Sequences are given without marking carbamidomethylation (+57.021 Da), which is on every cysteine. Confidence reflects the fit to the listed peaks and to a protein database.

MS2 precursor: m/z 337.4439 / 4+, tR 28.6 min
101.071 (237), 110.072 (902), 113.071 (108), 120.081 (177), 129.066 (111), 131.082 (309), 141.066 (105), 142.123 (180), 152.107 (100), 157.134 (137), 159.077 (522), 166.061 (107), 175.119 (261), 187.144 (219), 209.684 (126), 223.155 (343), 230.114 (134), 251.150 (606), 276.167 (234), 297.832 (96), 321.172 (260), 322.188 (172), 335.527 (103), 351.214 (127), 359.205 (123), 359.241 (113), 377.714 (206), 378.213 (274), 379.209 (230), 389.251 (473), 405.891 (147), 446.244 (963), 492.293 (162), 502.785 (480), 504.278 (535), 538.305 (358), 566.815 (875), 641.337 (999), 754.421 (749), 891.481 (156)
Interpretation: LTGALHIHDLTR (confident, 99%)
Modified residues: none
Precursor neutral mass: 1345.746 Da
Stretches of unproven order: L1-T2
Ions assigned: 101.071 is internal GA-CO, 110.072 is imm. H, 129.066 is internal GA, 131.082 is internal TG-CO, 141.066 is internal TG-H2O, 159.077 is internal TG, 175.119 is y(1)+, 187.144 is a(2)+, 223.155 is internal LH-CO, 230.114 is internal TGA, 251.150 is internal LH, 276.167 is y(2)+, 297.832 is y(7)+++, 321.172 is y(5)++, 322.188 is internal ALH, 335.527 is y(8)+++, 359.205 is y(9)+++, 377.714 is y(6)++, 378.213 is y(10)+++, 379.209 is internal GALH, 389.251 is y(3)+, 446.244 is y(7)++, 502.785 is y(8)++, 504.278 is y(4)+, 538.305 is y(9)++, 566.815 is y(10)++, 641.337 is y(5)+, 754.421 is y(6)+, 891.481 is y(7)+

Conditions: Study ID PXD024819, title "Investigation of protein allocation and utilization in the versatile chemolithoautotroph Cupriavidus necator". Taxonomy: Cupriavidus necator H16. Sample conditions: strain: H16 (DSM 428); genome: GCA_000009285.2; material: whole cells; setting: chemostat steady state; medium: minimal medium, ammonium limitation (fructose carbon source); dilution rate: 0.25 per hour. Digestion: trypsin. These are HCD spectra acquired on Q Exactive HF.